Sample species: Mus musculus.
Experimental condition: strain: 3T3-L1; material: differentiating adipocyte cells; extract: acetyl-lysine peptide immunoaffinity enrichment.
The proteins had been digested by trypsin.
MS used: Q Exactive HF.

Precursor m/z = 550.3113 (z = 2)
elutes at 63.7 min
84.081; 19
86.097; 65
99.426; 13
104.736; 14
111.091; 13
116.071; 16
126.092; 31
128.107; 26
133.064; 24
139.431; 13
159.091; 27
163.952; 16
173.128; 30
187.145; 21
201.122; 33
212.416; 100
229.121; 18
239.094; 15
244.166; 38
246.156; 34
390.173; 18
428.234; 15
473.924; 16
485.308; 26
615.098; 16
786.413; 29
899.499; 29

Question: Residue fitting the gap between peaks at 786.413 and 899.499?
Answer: Taking the difference yields 113.086, in agreement with leucine or isoleucine (L/I), residue mass 113.084.

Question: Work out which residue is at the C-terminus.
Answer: Lysine, written K.

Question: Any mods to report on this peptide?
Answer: Yes: acetylation on K7.

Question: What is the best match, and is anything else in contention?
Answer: VTLDWAK[+42.0106]PK, firm

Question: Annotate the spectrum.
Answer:
| m/z | ion |
|---|---|
| 244.166 | y2 |
| 485.308 | y4 |
| 786.413 | y6 |
| 899.499 | y7 |
| 201.122 | b2 |
| 173.128 | a2 |
| 84.081 | imm(K-NH3) |
| 86.097 | imm(L/I) |
| 126.092 | imm(K(ac)-NH3) |
| 159.091 | imm(W) |

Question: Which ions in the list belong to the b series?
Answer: b2.